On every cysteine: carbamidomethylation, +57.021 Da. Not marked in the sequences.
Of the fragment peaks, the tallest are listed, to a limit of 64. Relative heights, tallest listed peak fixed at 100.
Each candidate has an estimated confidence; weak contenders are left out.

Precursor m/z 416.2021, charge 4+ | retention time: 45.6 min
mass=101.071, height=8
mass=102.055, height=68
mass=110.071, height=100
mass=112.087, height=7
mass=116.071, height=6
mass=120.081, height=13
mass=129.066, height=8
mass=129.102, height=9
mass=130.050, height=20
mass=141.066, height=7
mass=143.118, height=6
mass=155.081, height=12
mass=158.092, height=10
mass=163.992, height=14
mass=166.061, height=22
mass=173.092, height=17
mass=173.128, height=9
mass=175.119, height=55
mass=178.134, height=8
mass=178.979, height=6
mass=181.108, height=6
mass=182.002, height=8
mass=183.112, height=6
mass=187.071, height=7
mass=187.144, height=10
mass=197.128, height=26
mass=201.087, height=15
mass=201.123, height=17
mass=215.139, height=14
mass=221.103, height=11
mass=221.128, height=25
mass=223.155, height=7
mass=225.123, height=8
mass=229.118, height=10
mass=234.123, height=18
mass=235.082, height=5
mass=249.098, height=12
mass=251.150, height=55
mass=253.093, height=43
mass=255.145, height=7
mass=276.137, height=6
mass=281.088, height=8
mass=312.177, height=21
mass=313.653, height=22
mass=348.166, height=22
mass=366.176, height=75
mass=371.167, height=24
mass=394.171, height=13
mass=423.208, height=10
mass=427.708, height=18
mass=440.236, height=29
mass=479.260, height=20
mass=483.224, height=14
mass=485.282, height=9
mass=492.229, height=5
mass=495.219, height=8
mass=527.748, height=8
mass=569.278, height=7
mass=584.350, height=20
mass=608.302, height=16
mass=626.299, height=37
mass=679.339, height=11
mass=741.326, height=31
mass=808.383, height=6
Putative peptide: IHDLEAELDGEQHR (prob. 0.99)
Monoisotopic mass: 1660.7805 Da | Bonds covered: 12 of 13 | Order taken from the database: I1-H2
Ion assignments: 110.071 -> imm. H; 366.176 -> b3; 102.055 -> imm. E; 175.119 -> y1; 251.150 -> b2; 253.093 -> int(HD); 626.299 -> y5; 741.326 -> y6; 440.236 -> y3; 371.167 -> y6 2+; 313.653 -> y5 2+; 348.166 -> b3-H2O; 312.177 -> y2; 479.260 -> b4; 427.708 -> y7 2+; 201.123 -> int(DL-CO); 173.092 -> int(EA-CO); 608.302 -> b5; 201.087 -> int(EA); 483.224 -> y8-H2O 2+; 679.339 -> b6; 229.118 -> int(DL); 423.208 -> y3-NH3; 158.092 -> y1-NH3; 101.071 -> imm. Q; 495.219 -> int(HDLE); 527.748 -> y9 2+; 569.278 -> y4; 223.155 -> a2; 187.071 -> int(GE); 112.087 -> imm. R-NH3; 276.137 -> y4-H2O 2+; 808.383 -> b7; 492.229 -> y8 2+

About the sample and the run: Organism: Brugia malayi. Recorded for this sample: material: microfilariae; time: microfilariae; treatment: PNGase F deglycosylation in 18O water; extract: total tryptic peptides (no enrichment). Protease for the digest: trypsin. Spectra were acquired by HCD fragmentation; the instrument was Q Exactive.